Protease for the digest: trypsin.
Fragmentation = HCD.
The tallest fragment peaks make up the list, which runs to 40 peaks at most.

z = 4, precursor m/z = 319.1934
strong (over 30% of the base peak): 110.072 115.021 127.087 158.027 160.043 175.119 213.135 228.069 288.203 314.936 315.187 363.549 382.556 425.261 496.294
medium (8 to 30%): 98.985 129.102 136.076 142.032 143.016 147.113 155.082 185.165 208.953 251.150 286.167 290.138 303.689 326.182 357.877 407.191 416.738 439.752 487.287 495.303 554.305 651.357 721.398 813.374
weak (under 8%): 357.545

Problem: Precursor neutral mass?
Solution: Neutral mass: 1272.744 Da; formula: (m/z − 1.00728) × 4.

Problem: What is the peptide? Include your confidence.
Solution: KGPIRAPEHLR
Confidence in the match: 99%
Alternatives: none

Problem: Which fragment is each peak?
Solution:
382.556: y10 3+
110.072: Imm-H
496.294: y8 2+
314.936: precursor-NH3 4+
288.203: y2
363.549: y9 3+
315.187: precursor-NH3 4+ 13C
175.119: y1
425.261: y3
127.087: internal GP-CO
213.135: y3 2+
251.150: internal HL
439.752: y7 2+
155.082: internal GP
487.287: y8-H2O 2+
416.738: b8-NH3 2+
651.357: y5
554.305: y4
303.689: b6-NH3 2+
326.182: y5 2+